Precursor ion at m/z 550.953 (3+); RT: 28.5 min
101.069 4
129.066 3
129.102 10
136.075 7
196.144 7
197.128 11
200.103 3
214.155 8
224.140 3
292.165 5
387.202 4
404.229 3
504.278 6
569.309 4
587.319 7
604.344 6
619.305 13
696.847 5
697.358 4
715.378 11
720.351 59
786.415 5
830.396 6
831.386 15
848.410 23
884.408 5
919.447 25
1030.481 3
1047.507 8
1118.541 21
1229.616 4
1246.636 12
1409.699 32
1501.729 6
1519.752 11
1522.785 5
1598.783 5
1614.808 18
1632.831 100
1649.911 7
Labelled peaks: y4+ = 504.28, y5+ = 619.31, y6+ = 720.35, y7+ = 848.41, y8+ = 919.45, y9+ = 1047.51, y10+ = 1118.54, y11+ = 1246.64, y12+ = 1409.70, y13+ = 1522.79, b5+ = 604.34, b13+ = 1519.75, y7-H2O+ = 830.40, y7-NH3+ = 831.39, y9-NH3+ = 1030.48, y11-NH3+ = 1229.62, y12-NH3++ = 696.85, b2-H2O+ = 224.14, b3-H2O+ = 387.20, b5-NH3+ = 587.32, b6-NH3+ = 715.38, b7-NH3+ = 786.42, b13-H2O+ = 1501.73, a1+ = 101.07, a2+ = 214.16, internal AQ = 200.10, internal YK = 292.17, Imm-Y = 136.08
First choice: QIYKAQAQTDRESL
Certainty: 99%
Other candidates: none in contention
PTMs: none
Molecular formula: C70H115N21O25
Bonds covered: 11 of 13
Neutral mass: 1649.837 Da
Order not fixed by the main ion series: R11-S13

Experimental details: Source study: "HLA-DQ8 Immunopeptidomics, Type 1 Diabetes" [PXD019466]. Source organism: Homo sapiens. Protease treatment was omitted before the peptides were measured. Instrument of acquisition: Orbitrap Fusion.